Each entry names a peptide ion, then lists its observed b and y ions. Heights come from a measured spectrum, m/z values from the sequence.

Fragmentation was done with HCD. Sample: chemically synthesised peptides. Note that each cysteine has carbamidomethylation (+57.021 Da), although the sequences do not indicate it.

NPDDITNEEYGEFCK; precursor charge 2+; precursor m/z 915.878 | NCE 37
147.113 20 y1
212.103 31 b2
307.143 100 y2
327.130 10 b3
442.157 61 b4
454.212 71 y3
555.241 8 b5
583.254 16 y4
640.276 60 y5
656.289 6 b6
803.339 46 y6
932.382 17 y7
1061.424 12 y8
1175.467 13 y9
1276.515 23 y10

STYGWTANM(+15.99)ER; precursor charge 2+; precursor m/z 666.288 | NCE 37
175.119 43 y1
189.087 35 b2
304.162 18 y2
352.150 4 b3
409.172 16 b4
451.197 10 y3
565.240 29 y4
595.251 4 b5
636.277 55 y5
737.325 100 y6
923.404 22 y7
980.425 57 y8
1143.489 10 y9

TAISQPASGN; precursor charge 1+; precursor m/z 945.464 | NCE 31
133.061 4 y1
173.092 9 b2
190.082 2 y2
277.114 16 y3
286.176 10 b3
348.151 4 y4
373.208 5 b4
445.204 100 y5
501.267 4 b5
573.263 3 y6

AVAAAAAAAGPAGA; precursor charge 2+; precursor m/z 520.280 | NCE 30
147.076 81 y2
171.113 75 b2
218.114 14 y3
242.150 64 b3
313.187 46 b4
315.166 100 y4
372.188 91 y5
384.224 48 b5
443.225 43 y6
455.261 61 b6
514.262 58 y7
526.298 56 b7
585.299 33 y8
597.336 54 b8
656.336 24 y9
668.373 25 b9
725.394 77 b10

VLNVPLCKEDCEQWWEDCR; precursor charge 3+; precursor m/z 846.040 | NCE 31
175.119 6 y1
213.160 46 b2
327.203 100 b3
335.150 64 y2
426.271 13 b4
450.177 16 y3
579.219 25 y4
765.298 46 y5
870.841 5 y12 2+
950.856 15 y13 2+
951.378 44 y6
1007.398 5 y14 2+
1055.924 72 y15 2+
1079.436 12 y7
1105.459 5 y16 2+
1162.480 7 y17 2+
1168.603 1 b10
1208.479 5 y8
1368.510 11 y9
1483.536 9 y10
1612.579 11 y11
1740.674 4 y12
1900.705 2 y13

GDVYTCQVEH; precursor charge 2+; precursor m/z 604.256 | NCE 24
156.077 10 y1
173.056 5 b2
272.124 61 b3
285.119 9 y2
336.642 2 y5 2+
384.188 10 y3
387.166 5 y6 2+
435.187 11 b4
468.698 45 y7 2+
512.246 9 y4
518.232 23 y8 2+
536.235 11 b5
672.277 43 y5
696.266 2 b6
773.325 100 y6
824.324 2 b7
923.393 2 b8
936.388 70 y7
1035.456 4 y8

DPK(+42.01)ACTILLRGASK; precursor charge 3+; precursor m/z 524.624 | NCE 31
147.113 7 y1
213.087 2 b2
234.145 7 y2
316.198 1 y6 2+
362.203 2 y4
372.740 8 y7 2+
383.193 30 b3
429.282 4 y8 2+
454.230 7 b4
479.806 17 y9 2+
518.305 8 y5
559.821 37 y10 2+
595.340 100 y11 2+
631.389 16 y6
680.392 40 y12 2+
715.308 2 b6
728.919 4 y13 2+
744.473 33 y7
857.557 11 y8
958.604 11 y9
1118.635 2 y10

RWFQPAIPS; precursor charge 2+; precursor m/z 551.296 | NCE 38
203.103 100 y2
309.661 8 b4 2+
316.187 1 y3
343.188 1 b2
490.256 7 b3
618.315 32 b4
715.367 2 b5
759.404 10 y7
786.405 39 b6
899.489 18 b7

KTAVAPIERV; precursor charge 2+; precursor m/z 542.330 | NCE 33
230.150 10 b2
274.187 7 y2
301.187 5 b3
307.187 3 y5 2+
342.706 2 y6 2+
400.255 7 b4
403.230 1 y3
471.293 8 b5
483.790 4 b9 2+
516.314 1 y4
613.367 72 y5
684.404 78 y6
783.472 39 y7
810.472 1 b8
854.509 100 y8
955.557 95 y9

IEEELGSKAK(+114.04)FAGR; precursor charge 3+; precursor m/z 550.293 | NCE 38
175.119 12 y1
232.140 16 y2
243.134 61 b2
303.178 22 y3
372.177 13 b3
446.262 24 y7 2+
450.246 46 y4
489.778 22 y8 2+
501.219 3 b4
518.288 65 y9 2+
574.830 55 y10 2+
639.352 20 y11 2+
692.384 50 y5
703.873 36 y12 2+
763.421 100 y6
768.394 25 y13 2+
891.516 26 y7
978.548 25 y8
1035.569 89 y9
1148.653 21 y10
1277.696 5 y11